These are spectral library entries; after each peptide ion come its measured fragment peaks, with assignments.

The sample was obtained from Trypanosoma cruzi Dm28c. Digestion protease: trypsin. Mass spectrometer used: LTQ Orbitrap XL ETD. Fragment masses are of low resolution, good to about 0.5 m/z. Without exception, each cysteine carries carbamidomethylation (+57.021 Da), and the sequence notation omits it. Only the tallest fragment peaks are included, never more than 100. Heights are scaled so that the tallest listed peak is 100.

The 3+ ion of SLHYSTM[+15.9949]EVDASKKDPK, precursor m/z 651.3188
(226.21,2), (244.09,11) "y2",
(302.27,2), (338.17,4) "b3",
(378.30,2), (432.28,2),
(459.18,2), (484.53,2),
(486.28,2), (489.32,2),
(501.38,2), (522.32,2),
(530.45,4), (531.46,2),
(539.36,2), (545.40,2),
(546.31,2), (551.49,3),
(553.35,2), (557.34,3),
(559.07,3), (562.21,2),
(564.36,3), (565.40,3),
(566.41,3), (569.40,2),
(570.51,3), (571.38,2),
(572.58,6), (574.40,3),
(576.31,3), (577.22,3),
(577.92,2), (578.99,11) "y15-H2O^3+ or y15-NH3^3+",
(580.12,4), (582.52,3),
(584.78,11) "y15^3+", (585.99,4),
(587.27,7), (588.26,6),
(589.43,5), (590.41,3),
(591.47,7), (592.45,3),
(593.36,3), (594.20,2),
(595.28,2), (597.46,5),
(598.40,4), (599.53,3),
(600.54,3), (601.51,3),
(602.31,4), (604.42,3),
(605.36,10), (606.38,12),
(607.34,7), (608.18,3),
(608.99,6), (611.03,3),
(611.97,3), (612.93,3),
(614.17,3), (615.22,10) "y5",
(616.43,13) "y16-H2O^3+ or b11-H2O^2+", (617.46,7),
(618.62,4), (619.49,8),
(620.41,7), (621.41,6),
(622.28,5), (623.52,11) "y11-H2O^2+",
(624.58,11), (625.85,3) "b11^2+",
(717.65,2), (722.87,3),
(726.34,2), (745.73,4),
(746.62,2), (755.05,12),
(755.99,2), (764.50,3),
(775.73,2), (798.84,4),
(799.57,3), (807.98,7) "y14^2+",
(812.68,2), (814.24,3),
(823.14,15), (823.98,5),
(845.75,7), (846.49,7),
(855.06,100) "b15^2+", (855.90,17),
(857.01,2), (876.74,5),
(900.27,3), (912.53,2),
(1179.55,2), (1371.61,2)
Certainty: confident, 99%

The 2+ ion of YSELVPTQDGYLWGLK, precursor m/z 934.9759
(312.14,2), (330.20,2),
(363.19,3), (380.17,2) "b3",
(401.22,2), (404.12,5),
(411.15,4), (412.27,1),
(416.22,2), (429.17,2),
(434.18,3), (475.20,3) "b4-H2O",
(489.21,1), (493.17,7) "b4",
(494.19,2) "b4 isotope", (503.18,5) "y4",
(547.30,3), (563.31,2),
(564.30,7) "a5", (565.31,3),
(574.29,12) "b5-H2O", (575.32,2) "b5-H2O isotope",
(592.35,14) "b5", (593.30,5) "b5 isotope",
(639.59,4), (675.38,2),
(680.31,2), (689.43,2),
(738.25,2), (740.21,2),
(771.60,1), (778.24,2),
(783.68,3), (784.72,1),
(788.95,1), (804.49,3),
(807.14,1), (812.63,2),
(814.49,3), (819.66,3),
(822.56,2), (831.54,2),
(833.42,1), (835.58,1),
(836.43,4) "y7", (837.43,2) "y7 isotope",
(842.01,1), (846.16,1),
(848.09,3), (852.86,6),
(854.04,1), (859.69,2),
(861.33,1), (864.24,2),
(866.28,2), (867.85,1),
(870.53,2), (875.09,2),
(882.62,1), (886.26,3),
(889.66,1), (890.60,2),
(891.43,2), (892.26,3),
(895.52,2), (896.63,2),
(898.38,2), (899.53,3),
(900.42,2), (902.86,2),
(908.65,3), (951.51,3) "y8",
(952.50,3), (965.52,3),
(979.07,1), (986.96,2),
(995.63,1), (997.46,2),
(1029.59,1), (1044.67,1),
(1046.18,2), (1060.24,2),
(1065.81,2), (1071.46,2),
(1072.28,2), (1079.54,1),
(1080.50,2), (1107.31,2),
(1109.06,2), (1113.76,2),
(1150.63,2), (1180.59,2) "y10",
(1181.52,1) "y10 isotope", (1259.63,2) "y11-H2O",
(1277.59,100) "y11", (1278.60,68) "y11 isotope",
(1279.60,18), (1376.68,4) "y12",
(1377.71,5), (1378.73,1)
Certainty: confident, 99%

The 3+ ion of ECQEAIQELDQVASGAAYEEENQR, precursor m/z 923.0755
(417.30,17) "y3", (432.10,27),
(529.26,13), (546.37,20) "y4",
(595.30,14), (600.26,28),
(621.56,14), (623.30,16),
(627.47,14), (668.39,12),
(675.40,31) "y5", (676.41,13) "y5 isotope",
(692.33,29), (693.31,27),
(694.41,29), (696.44,19),
(713.45,34) "b12-H2O^2+", (714.44,13),
(716.66,19), (722.30,17) "b12^2+",
(731.28,40) "b6", (749.40,12),
(756.13,13), (758.09,28) "b13^2+",
(763.26,12), (776.66,19) "y14^2+",
(781.29,16), (783.76,13),
(793.20,14), (804.47,51) "y6",
(805.50,28) "y6 isotope", (812.10,13),
(820.75,31) "b15-H2O^2+", (828.46,23),
(835.25,13), (837.25,21),
(841.39,14), (844.76,12),
(847.59,15), (849.64,19),
(855.74,27), (856.65,13),
(859.46,15) "b7", (865.57,56) "b16^2+",
(866.51,14), (876.84,21),
(877.62,13), (878.55,23),
(882.09,24), (883.24,17),
(887.67,17), (888.44,15),
(890.68,72) "y16^2+", (891.80,55),
(895.27,12), (954.78,15),
(967.34,100) "y7", (968.46,34) "y7 isotope",
(980.79,13), (982.66,14) "b18^2+",
(983.61,17), (988.46,22) "b8",
(994.72,12), (1019.16,27) "y18^2+",
(1028.73,14), (1038.41,60) "y8",
(1039.51,22) "y8 isotope", (1043.05,15),
(1056.88,16), (1059.82,14),
(1066.63,22), (1071.59,16),
(1083.46,12) "b9-H2O", (1088.29,14),
(1101.38,30) "b9", (1102.39,14) "b9 isotope",
(1109.58,12) "y9", (1111.61,15),
(1138.41,12), (1148.30,12),
(1164.85,12), (1166.24,33) "y10",
(1167.27,13) "y10 isotope", (1169.43,13),
(1176.18,26), (1177.16,12),
(1180.70,22), (1181.61,12),
(1188.61,15), (1234.72,14),
(1235.92,12), (1251.67,15),
(1252.71,15), (1253.54,20) "y11",
(1254.58,25), (1255.58,13),
(1297.75,14), (1324.72,18),
(1425.67,12), (1443.65,19) "b12"
Certainty: confident, 99%

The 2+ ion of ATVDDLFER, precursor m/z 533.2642
(175.12,5) "y1", (211.12,3),
(217.09,4), (233.12,12),
(234.21,3), (235.12,5),
(254.29,4) "b3-H2O", (261.16,9),
(262.16,4), (304.21,6) "y2",
(305.20,4), (328.23,4),
(346.18,5), (357.26,5),
(358.21,4), (364.19,4),
(402.42,4), (415.51,3),
(416.43,6), (418.50,4),
(427.43,4), (433.30,4),
(440.36,3), (441.43,4),
(445.28,4), (446.33,4),
(447.30,13) "y7^2+", (451.30,18) "y3",
(459.33,4), (461.06,4),
(465.34,3), (469.35,3),
(470.25,4), (471.32,6),
(472.51,5), (473.41,5),
(474.38,4), (475.46,6),
(476.46,6), (477.32,7),
(480.54,4), (481.50,3),
(484.26,4) "b5-H2O", (485.29,4),
(486.35,7), (487.29,10),
(488.31,9), (489.27,6),
(492.49,4), (494.31,5),
(497.47,14), (498.35,9),
(500.58,4), (501.43,8),
(502.49,10) "b5", (503.36,8),
(504.30,5), (505.34,8),
(506.44,6), (538.55,3),
(561.54,24), (562.36,6),
(564.37,7) "y4", (578.07,4),
(590.42,19), (597.30,6) "b6-H2O",
(609.75,4), (611.99,27),
(612.90,6), (615.42,10) "b6",
(616.37,5) "b6 isotope", (629.05,7),
(629.80,5), (633.46,4),
(634.92,8), (639.27,7),
(654.50,4), (659.61,11),
(660.47,5), (668.57,100),
(669.46,24), (672.63,4),
(677.10,10), (678.16,6),
(679.30,11) "y5", (691.41,5),
(703.49,11), (714.48,7),
(719.62,4), (724.78,4),
(738.42,8), (755.62,5),
(794.41,24) "y6", (795.42,6) "y6 isotope",
(813.49,4), (832.53,16),
(851.53,7), (893.45,23) "y7",
(894.41,6) "y7 isotope", (919.52,4)
Certainty: confident, 99%

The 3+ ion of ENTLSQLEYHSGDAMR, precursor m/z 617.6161
(309.10,3), (327.12,7),
(340.27,1), (377.21,3) "y3",
(387.28,4), (394.20,7),
(395.17,3), (396.28,2),
(412.25,6), (422.16,3),
(423.25,2), (434.21,2),
(440.17,9) "b4-H2O", (442.34,2),
(458.33,2), (459.44,3),
(465.48,2), (468.55,7),
(469.18,2), (472.46,2),
(473.95,2), (491.27,2),
(492.33,2), (496.71,3),
(502.50,3), (503.37,1),
(504.36,5), (509.35,3),
(510.24,2), (524.45,6),
(526.36,2), (527.36,5),
(528.35,2), (530.69,8) "b9-H2O^2+ or y14-H2O^3+",
(533.11,10) "y9^2+", (533.77,7),
(535.07,2), (535.90,2),
(536.89,2), (538.32,2),
(544.38,2), (549.67,3),
(553.02,2), (554.31,2),
(559.38,2), (560.46,2),
(564.27,2), (565.38,2),
(566.14,2), (567.52,3),
(569.13,2), (571.20,3),
(572.24,5), (573.32,4),
(574.44,2), (581.24,3),
(582.32,4), (584.65,2),
(585.53,3), (586.45,3),
(587.88,6), (588.95,2),
(589.92,19) "y10^2+", (590.90,5),
(591.94,2), (636.31,3) "y6",
(637.27,3), (644.61,3),
(645.43,9), (650.42,2),
(653.91,18) "y11^2+", (661.55,2),
(665.81,3), (666.74,2),
(670.96,7), (679.61,2),
(686.38,2), (687.49,2),
(688.49,7), (697.43,100) "y12^2+",
(698.25,8), (698.97,2),
(723.31,2), (747.63,2),
(751.34,3), (753.98,13) "y13^2+",
(757.67,2), (768.49,3),
(769.39,2), (773.39,2),
(774.56,2), (795.30,2),
(804.45,12) "y14^2+", (805.36,2),
(813.17,2), (813.92,2),
(839.60,3), (859.42,3),
(860.45,2), (946.59,3)
Certainty: confident, 99%

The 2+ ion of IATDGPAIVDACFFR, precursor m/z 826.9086
(313.27,3), (346.95,3),
(383.24,4) "b4-H2O", (401.24,5) "b4",
(430.29,3) "a5", (440.25,3) "b5-H2O",
(452.26,3), (454.19,3),
(469.23,7) "y3", (470.29,3),
(480.17,3), (519.30,3),
(533.27,3), (537.26,5) "b6-H2O",
(555.33,4) "b6", (590.32,4),
(591.27,4), (598.48,10) "y10^2+",
(608.29,15) "b7-H2O", (609.28,5) "b7-H2O isotope",
(626.55,12), (627.36,8),
(629.26,13) "y4", (630.31,4) "y4 isotope",
(636.38,3), (648.40,5),
(654.40,4), (683.38,3),
(685.30,5), (693.34,4),
(694.49,4), (700.26,36) "y5",
(701.33,16) "y5 isotope", (702.40,4),
(703.44,5), (704.39,5),
(707.40,3), (708.47,4),
(711.21,4), (713.23,3),
(716.90,3), (721.31,21) "b8-H2O",
(722.30,9) "b8-H2O isotope", (723.56,3),
(725.61,7), (726.38,6),
(734.92,17) "y13^2+", (735.91,8),
(739.37,19) "b8", (740.42,5) "b8 isotope",
(744.41,3), (750.53,5),
(758.52,3), (762.03,4),
(763.49,4), (770.43,6),
(782.38,3), (784.60,3),
(787.40,4), (791.25,7),
(792.45,7), (793.39,4),
(794.65,4), (795.59,5),
(796.50,4), (798.39,5),
(799.53,5), (800.32,6),
(836.31,3), (862.29,3),
(863.41,4), (879.56,7),
(914.39,100) "y7", (915.37,51) "y7 isotope",
(916.39,15), (935.51,4) "b10-H2O",
(936.47,3), (949.51,4),
(953.49,6) "b10", (988.81,7),
(989.48,6), (1000.33,3),
(1001.41,4), (1006.52,3) "b11-H2O",
(1027.31,31) "y8", (1028.42,14) "y8 isotope",
(1029.42,6), (1045.60,3),
(1074.19,4), (1098.49,3) "y9",
(1099.53,3), (1116.59,4),
(1195.59,19) "y10", (1196.53,22),
(1197.46,7), (1252.50,24) "y11",
(1253.60,19) "y11 isotope", (1254.63,4),
(1367.56,4) "y12", (1368.59,4) "y12 isotope"
Certainty: fairly confident, 95%